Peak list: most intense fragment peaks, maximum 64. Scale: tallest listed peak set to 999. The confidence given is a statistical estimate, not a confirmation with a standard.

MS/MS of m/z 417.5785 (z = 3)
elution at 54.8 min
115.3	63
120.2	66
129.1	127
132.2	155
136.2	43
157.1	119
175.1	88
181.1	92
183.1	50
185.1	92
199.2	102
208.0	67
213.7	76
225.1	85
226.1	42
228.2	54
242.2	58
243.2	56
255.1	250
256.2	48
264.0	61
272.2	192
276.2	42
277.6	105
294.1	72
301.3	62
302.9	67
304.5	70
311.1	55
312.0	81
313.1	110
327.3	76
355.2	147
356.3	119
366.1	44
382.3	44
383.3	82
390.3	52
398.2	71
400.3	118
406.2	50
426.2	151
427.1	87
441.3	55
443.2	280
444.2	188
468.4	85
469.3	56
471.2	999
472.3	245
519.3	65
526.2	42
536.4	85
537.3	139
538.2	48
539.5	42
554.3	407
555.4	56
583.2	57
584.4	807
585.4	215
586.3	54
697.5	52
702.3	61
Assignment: PTINQLIAQPR
Reliability: 0.99
Next best: none in contention
Modifications: none
Monoisotopic mass: 1249.7143 Da
Precursor mass error: -0.5 ppm
Bond coverage: 8 of 10
Protein: Small ribosomal subunit protein uS12 (rpsL, A9W4P6)
Protein positions: 2-12
Measured neutral mass: 1249.714 Da
Order not fixed by the main ion series: P1-T2, I3-N4
What each peak is: 157.1 (y1-H2O); 175.1 (y1); 181.1 (b2-H2O); 199.2 (b2); 272.2 (y2); 277.6 (b5++); 400.3 (y3); 426.2 (b4); 471.2 (y4); 472.3 (y4 isotope); 537.3 (b5-NH3); 538.2 (b5-NH3 isotope); 554.3 (b5); 555.4 (b5 isotope); 584.4 (y5); 585.4 (y5 isotope); 697.5 (y6)

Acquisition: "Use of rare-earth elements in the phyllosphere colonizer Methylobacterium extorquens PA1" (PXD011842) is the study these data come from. Sample origin: Methylorubrum extorquens PA1. The peptides result from digestion with trypsin. For these measurements the instrument was Orbitrap Fusion and fragmentation was done by HCD. Low-resolution MS/MS; allow 0.5 m/z on fragment masses.